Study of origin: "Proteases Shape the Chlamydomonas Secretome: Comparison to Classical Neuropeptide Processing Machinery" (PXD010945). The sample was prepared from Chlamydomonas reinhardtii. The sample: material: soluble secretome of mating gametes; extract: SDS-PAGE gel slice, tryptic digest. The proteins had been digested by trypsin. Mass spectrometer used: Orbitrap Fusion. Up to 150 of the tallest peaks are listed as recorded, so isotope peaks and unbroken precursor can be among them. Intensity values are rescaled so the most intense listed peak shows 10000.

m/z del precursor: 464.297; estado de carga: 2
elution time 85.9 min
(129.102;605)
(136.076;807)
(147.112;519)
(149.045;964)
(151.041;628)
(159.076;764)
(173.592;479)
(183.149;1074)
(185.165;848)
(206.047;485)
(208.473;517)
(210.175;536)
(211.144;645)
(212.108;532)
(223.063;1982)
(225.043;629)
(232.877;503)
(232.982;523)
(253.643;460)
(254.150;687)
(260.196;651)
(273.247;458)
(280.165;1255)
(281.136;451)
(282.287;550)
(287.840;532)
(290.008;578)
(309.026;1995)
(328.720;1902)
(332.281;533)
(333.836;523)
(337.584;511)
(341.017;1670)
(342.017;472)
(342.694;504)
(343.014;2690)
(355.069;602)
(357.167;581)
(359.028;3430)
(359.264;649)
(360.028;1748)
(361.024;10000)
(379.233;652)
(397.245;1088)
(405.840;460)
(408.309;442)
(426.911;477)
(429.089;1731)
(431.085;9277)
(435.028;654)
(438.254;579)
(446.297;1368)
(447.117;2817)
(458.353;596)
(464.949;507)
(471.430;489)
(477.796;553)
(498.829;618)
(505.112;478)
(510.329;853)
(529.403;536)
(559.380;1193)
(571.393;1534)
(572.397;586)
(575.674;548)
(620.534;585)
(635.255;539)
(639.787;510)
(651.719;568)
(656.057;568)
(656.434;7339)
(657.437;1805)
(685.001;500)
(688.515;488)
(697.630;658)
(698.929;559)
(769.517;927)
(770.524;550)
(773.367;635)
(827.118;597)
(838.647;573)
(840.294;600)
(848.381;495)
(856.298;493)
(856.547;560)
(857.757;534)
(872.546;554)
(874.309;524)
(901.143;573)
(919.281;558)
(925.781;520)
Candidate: ASLPLSVLK 99%
Calculated mass: 926.5801 Da; Explained intensity: 20%; Protein's organism: Chlamydomonas reinhardtii; Measured neutral mass: 926.579 Da; Order taken from the database: none
Labelled peaks:
m/z 147.11: y1
m/z 260.20: y2
m/z 359.26: y3
m/z 446.30: y4
m/z 559.38: y5
m/z 656.43: y6
m/z 328.72: y6^2
m/z 769.52: y7
m/z 856.55: y8
m/z 159.08: b2
m/z 129.10: y1-H2O
m/z 254.15: b3-H2O
m/z 657.44: y6 isotope
m/z 770.52: y7 isotope